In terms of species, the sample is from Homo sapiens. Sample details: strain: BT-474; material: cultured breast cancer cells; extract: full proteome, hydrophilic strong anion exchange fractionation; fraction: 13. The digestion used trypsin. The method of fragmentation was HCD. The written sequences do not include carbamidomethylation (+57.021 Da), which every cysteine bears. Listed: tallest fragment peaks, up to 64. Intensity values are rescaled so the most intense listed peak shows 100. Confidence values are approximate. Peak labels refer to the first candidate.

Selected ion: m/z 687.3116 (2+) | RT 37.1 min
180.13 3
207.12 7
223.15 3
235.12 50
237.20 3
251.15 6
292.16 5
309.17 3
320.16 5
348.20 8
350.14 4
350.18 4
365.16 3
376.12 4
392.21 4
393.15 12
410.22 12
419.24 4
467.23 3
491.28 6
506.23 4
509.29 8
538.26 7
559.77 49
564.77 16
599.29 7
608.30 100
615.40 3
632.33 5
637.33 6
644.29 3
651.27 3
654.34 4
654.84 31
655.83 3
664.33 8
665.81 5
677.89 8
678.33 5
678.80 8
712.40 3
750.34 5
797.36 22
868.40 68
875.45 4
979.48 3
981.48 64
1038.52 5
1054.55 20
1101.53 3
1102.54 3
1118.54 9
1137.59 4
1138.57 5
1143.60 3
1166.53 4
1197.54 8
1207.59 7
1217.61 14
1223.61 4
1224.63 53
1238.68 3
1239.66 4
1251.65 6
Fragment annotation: y3 at 467.23, y4 at 538.26, y5 at 637.33, y6 at 797.36, y7 at 868.40, y8 at 981.48, y9 at 1118.54, y9(2+) at 559.77, y10(2+) at 608.30, b3 at 393.15, b4 at 506.23, y10-H2O(2+) at 599.29, a3 at 365.16, precursor-NH3(2+) at 678.80, int. PH-CO at 207.12, int. HL-CO at 223.15, int. PH at 235.12, int. HL at 251.15, int. PHL at 348.20, int. PHLA at 419.24
Assignment: [+43.0058]-DPHLACVAYER, 99%
Precursor mass error: -7.8 ppm
Observed mass: 1372.609 Da